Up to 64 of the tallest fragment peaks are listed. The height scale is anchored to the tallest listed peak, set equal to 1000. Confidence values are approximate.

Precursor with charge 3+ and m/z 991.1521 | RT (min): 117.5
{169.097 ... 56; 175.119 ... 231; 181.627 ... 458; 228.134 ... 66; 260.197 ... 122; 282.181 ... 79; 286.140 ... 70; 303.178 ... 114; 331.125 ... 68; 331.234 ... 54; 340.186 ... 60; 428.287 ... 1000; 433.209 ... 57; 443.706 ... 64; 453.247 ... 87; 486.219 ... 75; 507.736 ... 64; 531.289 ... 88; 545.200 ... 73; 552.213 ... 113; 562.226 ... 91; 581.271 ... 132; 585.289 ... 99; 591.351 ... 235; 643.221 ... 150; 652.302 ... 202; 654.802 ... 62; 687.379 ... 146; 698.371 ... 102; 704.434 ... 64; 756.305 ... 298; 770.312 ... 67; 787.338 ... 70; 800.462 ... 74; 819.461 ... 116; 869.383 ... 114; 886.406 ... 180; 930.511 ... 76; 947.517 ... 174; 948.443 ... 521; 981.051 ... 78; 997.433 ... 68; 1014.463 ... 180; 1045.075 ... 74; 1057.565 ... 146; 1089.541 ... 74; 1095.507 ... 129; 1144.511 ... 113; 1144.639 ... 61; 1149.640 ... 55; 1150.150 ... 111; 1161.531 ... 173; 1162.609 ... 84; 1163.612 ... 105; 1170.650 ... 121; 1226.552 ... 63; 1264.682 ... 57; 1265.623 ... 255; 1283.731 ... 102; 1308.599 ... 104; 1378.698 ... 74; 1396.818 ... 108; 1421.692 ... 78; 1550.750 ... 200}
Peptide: QGFDNPQVQFFIGDLCSQQDLYPALK, high
Precursor mass error: +4.1 ppm | Intensity explained: 51% | Backbone bonds with an ion: 17 of 25 | Precursor neutral mass: 2970.434 Da | Order not fixed by the main ion series: Q1-N5, P6-Q7, G13-D14, S17-Q18, L25-K26
Annotated peaks:
{169.097 ... 56 [internal-PA]; 175.119 ... 231 [unknown]; 181.627 ... 458 [unknown]; 228.134 ... 66 [internal-QV]; 260.197 ... 122 [y2]; 282.181 ... 79 [internal-PAL]; 286.140 ... 70 [internal-IGD]; 303.178 ... 114 [unknown]; 331.125 ... 68 [unknown]; 331.234 ... 54 [y3]; 340.186 ... 60 [unknown]; 428.287 ... 1000 [y4]; 433.209 ... 57 [internal-FIGD]; 443.706 ... 64 [unknown]; 453.247 ... 87 [internal-PQVQ]; 486.219 ... 75 [unknown]; 507.736 ... 64 [unknown]; 531.289 ... 88 [unknown]; 545.200 ... 73 [b5-NH3]; 552.213 ... 113 [unknown]; 562.226 ... 91 [b5]; 581.271 ... 132 [unknown]; 585.289 ... 99 [unknown]; 591.351 ... 235 [y5]; 643.221 ... 150 [unknown]; 652.302 ... 202 [unknown]; 654.802 ... 62 [unknown]; 687.379 ... 146 [unknown]; 698.371 ... 102 [unknown]; 704.434 ... 64 [y6]; 756.305 ... 298 [unknown]; 770.312 ... 67 [b7-NH3]; 787.338 ... 70 [b7]; 800.462 ... 74 [unknown]; 819.461 ... 116 [y7]; 869.383 ... 114 [b8-NH3]; 886.406 ... 180 [b8]; 930.511 ... 76 [unknown]; 947.517 ... 174 [y8]; 948.443 ... 521 [unknown]; 981.051 ... 78 [unknown]; 997.433 ... 68 [b9-NH3]; 1014.463 ... 180 [b9]; 1045.075 ... 74 [unknown]; 1057.565 ... 146 [y9-H2O]; 1089.541 ... 74 [unknown]; 1095.507 ... 129 [unknown]; 1144.511 ... 113 [b10-NH3]; 1144.639 ... 61 [unknown]; 1149.640 ... 55 [unknown]; 1150.150 ... 111 [unknown]; 1161.531 ... 173 [b10]; 1162.609 ... 84 [y10]; 1163.612 ... 105 [y10 M+1]; 1170.650 ... 121 [unknown]; 1226.552 ... 63 [unknown]; 1264.682 ... 57 [unknown]; 1265.623 ... 255 [y11]; 1283.731 ... 102 [unknown]; 1308.599 ... 104 [b11]; 1378.698 ... 74 [y12]; 1396.818 ... 108 [unknown]; 1421.692 ... 78 [b12]; 1550.750 ... 200 [y14]}

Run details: The sample was obtained from Cricetulus griseus. A non-antibody-producing CHO-K1GS cell line was grown in shake flasks to compare the proteome of exponential and stationary growth phases. Cells were harvested at 96 h (exponential, n = 4 flasks) and at 168 h (stationary, n = 4 flasks) after seeding. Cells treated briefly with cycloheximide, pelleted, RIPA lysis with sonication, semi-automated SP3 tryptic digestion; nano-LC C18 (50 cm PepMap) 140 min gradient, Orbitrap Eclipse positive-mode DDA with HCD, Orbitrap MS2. The proteins underwent trypsin digestion. Spectra were recorded on Orbitrap Eclipse using HCD fragmentation.